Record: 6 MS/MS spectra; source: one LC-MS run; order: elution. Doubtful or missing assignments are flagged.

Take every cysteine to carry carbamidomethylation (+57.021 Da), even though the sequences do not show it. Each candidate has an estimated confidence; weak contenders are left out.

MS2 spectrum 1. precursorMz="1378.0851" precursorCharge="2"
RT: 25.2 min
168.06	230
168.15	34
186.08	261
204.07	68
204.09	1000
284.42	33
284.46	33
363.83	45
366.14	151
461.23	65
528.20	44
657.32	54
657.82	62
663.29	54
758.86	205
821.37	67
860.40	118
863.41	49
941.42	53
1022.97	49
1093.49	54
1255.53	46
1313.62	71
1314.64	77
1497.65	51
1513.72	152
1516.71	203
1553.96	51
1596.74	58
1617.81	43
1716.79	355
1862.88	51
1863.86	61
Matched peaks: 168.06 = HexNAc-2H2O oxonium, 186.08 = HexNAc-H2O oxonium, 204.09 = HexNAc oxonium, 366.14 = HexHexNAc oxonium, 461.23 = y4, 528.20 = Hex2HexNAc oxonium, 657.32 = y13++, 657.82 = y13++ 13C, 663.29 = y6, 821.37 = y8, 1313.62 = y13, 1513.72 = Y0, 1716.79 = Y1, 1862.88 = Y1+Fuc
Assignment: AEPPLNASASDQGEK plus an N-glycan near 1241 Da; its composition is open
Certainty: 90%

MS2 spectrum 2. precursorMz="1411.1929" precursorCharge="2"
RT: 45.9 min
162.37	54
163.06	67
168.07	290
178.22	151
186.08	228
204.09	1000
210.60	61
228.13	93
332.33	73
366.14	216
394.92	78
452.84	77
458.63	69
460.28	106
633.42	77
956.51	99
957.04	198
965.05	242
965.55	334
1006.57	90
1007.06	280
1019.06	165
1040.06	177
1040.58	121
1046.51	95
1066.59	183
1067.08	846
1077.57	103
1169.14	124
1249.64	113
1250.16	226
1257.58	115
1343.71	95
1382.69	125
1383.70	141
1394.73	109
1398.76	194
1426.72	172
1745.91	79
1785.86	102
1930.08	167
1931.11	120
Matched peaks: no assignments
Assignment: no reliable match

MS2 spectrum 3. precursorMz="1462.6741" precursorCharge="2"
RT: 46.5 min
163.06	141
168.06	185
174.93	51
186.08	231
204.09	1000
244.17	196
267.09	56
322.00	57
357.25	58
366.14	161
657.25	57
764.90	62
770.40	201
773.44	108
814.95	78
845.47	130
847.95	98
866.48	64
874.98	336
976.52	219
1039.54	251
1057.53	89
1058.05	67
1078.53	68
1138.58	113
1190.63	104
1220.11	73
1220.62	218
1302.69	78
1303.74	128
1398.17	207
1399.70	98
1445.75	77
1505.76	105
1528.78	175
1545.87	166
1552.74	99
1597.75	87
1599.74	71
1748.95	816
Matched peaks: 168.06 = HexNAc-2H2O oxonium, 186.08 = HexNAc-H2O oxonium, 204.09 = HexNAc oxonium, 244.17 = y2, 357.25 = y3, 366.14 = HexHexNAc oxonium, 773.44 = Y0++, 845.47 = y8, 874.98 = Y1++, 976.52 = y9, 1057.53 = Y3++, 1138.58 = Y4++, 1190.63 = y11, 1303.74 = y12, 1545.87 = Y0, 1748.95 = Y1
Assignment: KN(HexNAc2Hex6)LTLMATTSQLPK
Certainty: 90%

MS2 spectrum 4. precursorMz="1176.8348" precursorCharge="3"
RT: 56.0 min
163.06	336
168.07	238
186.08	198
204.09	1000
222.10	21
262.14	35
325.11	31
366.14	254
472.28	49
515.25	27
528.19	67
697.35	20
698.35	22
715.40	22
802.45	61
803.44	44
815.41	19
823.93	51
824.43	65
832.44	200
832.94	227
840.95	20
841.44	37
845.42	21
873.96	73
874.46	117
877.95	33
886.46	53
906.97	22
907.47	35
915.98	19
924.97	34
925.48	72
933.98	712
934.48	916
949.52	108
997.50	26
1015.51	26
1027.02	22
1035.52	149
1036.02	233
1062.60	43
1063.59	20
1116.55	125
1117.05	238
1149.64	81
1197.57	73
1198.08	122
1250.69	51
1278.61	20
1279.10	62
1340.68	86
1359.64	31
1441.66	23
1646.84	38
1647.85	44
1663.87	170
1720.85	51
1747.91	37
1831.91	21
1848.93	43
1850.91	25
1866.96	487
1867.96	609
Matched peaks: 168.07 = HexNAc-2H2O oxonium, 186.08 = HexNAc-H2O oxonium, 204.09 = HexNAc oxonium, 262.14 = y2, 366.14 = HexHexNAc oxonium, 472.28 = y4, 515.25 = b5, 528.19 = Hex2HexNAc oxonium, 697.35 = b7-H2O, 698.35 = b7-NH3, 715.40 = y6, 802.45 = y7, 832.44 = Y0++, 832.94 = Y0++ 13C, 845.42 = b8-NH3, 933.98 = Y1++, 934.48 = Y1++ 13C, 949.52 = y8, 1035.52 = Y2++, 1036.02 = Y2++ 13C, 1062.60 = y9, 1116.55 = Y3++, 1117.05 = Y3++ 13C, 1149.64 = y10, 1197.57 = Y4++, 1198.08 = Y4++ 13C, 1250.69 = y11, 1278.61 = Y5++, 1663.87 = Y0, 1866.96 = Y1, 1867.96 = Y1 13C
Assignment: GELN(HexNAc2Hex9)TSIFSSRPIDK
Certainty: 90%

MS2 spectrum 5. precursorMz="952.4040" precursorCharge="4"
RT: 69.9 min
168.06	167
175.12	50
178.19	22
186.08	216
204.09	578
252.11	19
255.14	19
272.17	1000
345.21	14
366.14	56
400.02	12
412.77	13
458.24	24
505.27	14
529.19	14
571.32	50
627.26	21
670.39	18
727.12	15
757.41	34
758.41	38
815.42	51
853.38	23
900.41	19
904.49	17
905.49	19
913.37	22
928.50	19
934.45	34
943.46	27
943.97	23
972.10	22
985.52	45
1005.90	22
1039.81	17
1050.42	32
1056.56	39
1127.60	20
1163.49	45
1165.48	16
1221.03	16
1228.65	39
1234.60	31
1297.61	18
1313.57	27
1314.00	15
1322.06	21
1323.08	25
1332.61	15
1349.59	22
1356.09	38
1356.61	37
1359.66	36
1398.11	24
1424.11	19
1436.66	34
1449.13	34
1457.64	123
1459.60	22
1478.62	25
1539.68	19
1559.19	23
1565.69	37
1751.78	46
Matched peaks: 168.06 = HexNAc-2H2O oxonium, 175.12 = y1, 186.08 = HexNAc-H2O oxonium, 204.09 = HexNAc oxonium, 252.11 = b2, 255.14 = y2-NH3, 272.17 = y2, 366.14 = HexHexNAc oxonium, 458.24 = y4, 571.32 = y5, 670.39 = y6, 757.41 = y7, 904.49 = y8, 905.49 = y8 13C, 972.10 = Y1+++, 1039.81 = Y2+++, 1234.60 = y11, 1332.61 = y12-NH3, 1356.09 = Y0++, 1436.66 = y13, 1457.64 = Y1++, 1459.60 = b12-H2O, 1559.19 = Y2++, 1565.69 = y14, 1751.78 = y15
Assignment: HNN(HexNAc3Hex3)DTQHIWESDSNEFSVIADPR
Certainty: 90%

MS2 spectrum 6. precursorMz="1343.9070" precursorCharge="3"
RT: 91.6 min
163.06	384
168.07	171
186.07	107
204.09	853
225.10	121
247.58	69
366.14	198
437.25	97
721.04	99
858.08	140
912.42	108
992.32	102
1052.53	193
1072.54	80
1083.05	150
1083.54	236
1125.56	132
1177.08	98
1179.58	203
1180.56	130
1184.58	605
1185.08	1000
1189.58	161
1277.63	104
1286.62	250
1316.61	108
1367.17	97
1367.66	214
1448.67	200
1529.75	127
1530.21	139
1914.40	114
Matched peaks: 168.07 = HexNAc-2H2O oxonium, 186.07 = HexNAc-H2O oxonium, 204.09 = HexNAc oxonium, 225.10 = b2, 366.14 = HexHexNAc oxonium, 437.25 = b4, 1052.53 = b9, 1083.05 = Y0++, 1083.54 = Y0++ 13C, 1184.58 = Y1++, 1185.08 = Y1++ 13C, 1189.58 = b10, 1367.17 = Y3++, 1367.66 = Y3++ 13C
Assignment: HSVLWNAMIHPLCN(HexNAc2Hex9)MTLK
Certainty: 90%

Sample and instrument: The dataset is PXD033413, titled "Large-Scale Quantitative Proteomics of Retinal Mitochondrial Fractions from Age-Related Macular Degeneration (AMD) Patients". The sample comes from Homo sapiens. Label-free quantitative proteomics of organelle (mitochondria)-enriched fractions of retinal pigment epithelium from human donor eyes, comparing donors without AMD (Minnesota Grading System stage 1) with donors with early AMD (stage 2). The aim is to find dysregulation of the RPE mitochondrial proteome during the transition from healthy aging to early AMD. Recorded for this sample: material: retinal pigment epithelium, organelle-enriched fraction; clinical group: early AMD (Minnesota Grading System stage 2). Protein digestion was performed with trypsin. The instrument in this experiment was Orbitrap Fusion Lumos.